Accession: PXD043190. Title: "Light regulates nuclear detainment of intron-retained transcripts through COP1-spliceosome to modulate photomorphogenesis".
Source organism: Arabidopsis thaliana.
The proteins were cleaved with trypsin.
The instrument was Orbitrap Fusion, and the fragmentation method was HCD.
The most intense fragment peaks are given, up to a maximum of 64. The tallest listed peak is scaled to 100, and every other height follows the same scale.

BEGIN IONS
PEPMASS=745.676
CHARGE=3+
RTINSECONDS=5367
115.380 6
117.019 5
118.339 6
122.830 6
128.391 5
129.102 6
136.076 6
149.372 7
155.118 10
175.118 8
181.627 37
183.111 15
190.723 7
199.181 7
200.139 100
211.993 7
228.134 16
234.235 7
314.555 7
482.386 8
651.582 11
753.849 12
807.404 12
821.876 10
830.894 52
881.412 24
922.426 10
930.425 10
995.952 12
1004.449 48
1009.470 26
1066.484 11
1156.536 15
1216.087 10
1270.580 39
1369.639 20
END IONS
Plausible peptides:
#1 NIMDTPGHVNFSDEMTASLR 0.99
Mods: none
Chemical formula: C93H147N27O33S2
Calculated monoisotopic mass: 2234.0096 Da
Intensity explained: 69%
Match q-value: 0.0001
Observed mass: 2234.006 Da
Cleavage: one end was not made by the enzyme
Order taken from the database: N1-I2, M3-D4, P6-G7, E14-L19
Marked peaks: 175.118 = y1, 200.139 = a2, 228.134 = b2, 753.849 = y13++, 807.404 = y7, 821.876 = y15-H2O++, 830.894 = y15++, 881.412 = y16++, 922.426 = y8, 930.425 = y17-NH3++, 995.952 = y18-NH3++, 1004.449 = y18++, 1009.470 = y9, 1156.536 = y10, 1270.580 = y11, 1369.639 = y12